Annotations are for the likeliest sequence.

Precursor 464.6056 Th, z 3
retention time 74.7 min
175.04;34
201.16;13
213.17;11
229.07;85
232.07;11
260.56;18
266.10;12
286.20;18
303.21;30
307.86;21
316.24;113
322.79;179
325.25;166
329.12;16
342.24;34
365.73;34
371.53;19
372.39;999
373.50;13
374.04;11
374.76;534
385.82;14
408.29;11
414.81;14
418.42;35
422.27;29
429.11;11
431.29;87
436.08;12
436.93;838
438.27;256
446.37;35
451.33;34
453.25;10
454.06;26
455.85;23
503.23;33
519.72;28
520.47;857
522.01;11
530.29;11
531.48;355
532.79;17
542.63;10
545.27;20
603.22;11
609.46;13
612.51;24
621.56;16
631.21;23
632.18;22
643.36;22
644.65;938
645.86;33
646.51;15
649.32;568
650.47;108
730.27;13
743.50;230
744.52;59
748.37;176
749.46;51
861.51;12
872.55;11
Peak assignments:
| m/z | ion |
|---|---|
| 175.04 | y1 +R |
| 303.21 | y2 +Q |
| 520.47 | y4 +GC(cam) |
| 649.32 | y5 +E |
| 325.25 | y5^2 |
| 748.37 | y6 +V |
| 374.76 | y6^2 |
| 431.29 | y7^2 +I |
| 418.42 | b1 +(tmtpro)-L |
| 531.48 | b2 +I |
| 644.65 | b3 +I |
| 322.79 | b3^2 |
| 743.50 | b4 +V |
| 372.39 | b4^2 |
| 436.93 | b5^2 +E |
| 316.24 | y5-18^2 |
| 365.73 | y6-18^2 |
| 422.27 | y7-18^2 |
| 650.47 | y5+i |
| 744.52 | b4+i |
| 749.46 | y6+i |
First choice: (tmtpro)-LIIVEGC(cam)QR - 99%
Modifications: a TMTpro tag on the N-terminus and carbamidomethylation on C7
Chemical formula: C54[13C]7H107N15[15N]2O17S
Precursor mass error: +1.6 ppm
Share of listed intensity explained: 86%
Bonds covered: 7 of 8
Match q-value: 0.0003
Precursor neutral mass: 1390.795 Da
Residues whose order the peaks leave open: G6-C7

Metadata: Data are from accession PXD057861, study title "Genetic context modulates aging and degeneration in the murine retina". The specimen is from Mus musculus. Proteomics part of a multi-omics study of retinal aging across nine genetically diverse mouse strains (C57BL/6J, 129S1/SvImJ, NZO/HlLtJ, WSB/EiJ, CAST/EiJ, PWK/PhJ, NOD/ShiLtJ, A/J, BALB/cJ) at 4, 12 and 18+ months in both sexes. Retinal samples were randomized into TMTpro 16-plex multiplexes with a pooled carrier channel, so each run mixes strains and ages. Proteolysis was carried out with trypsin. The mass spectrometer used was Orbitrap Eclipse, with CID as the fragmentation method. MS2 resolution: low (0.5 m/z tolerance).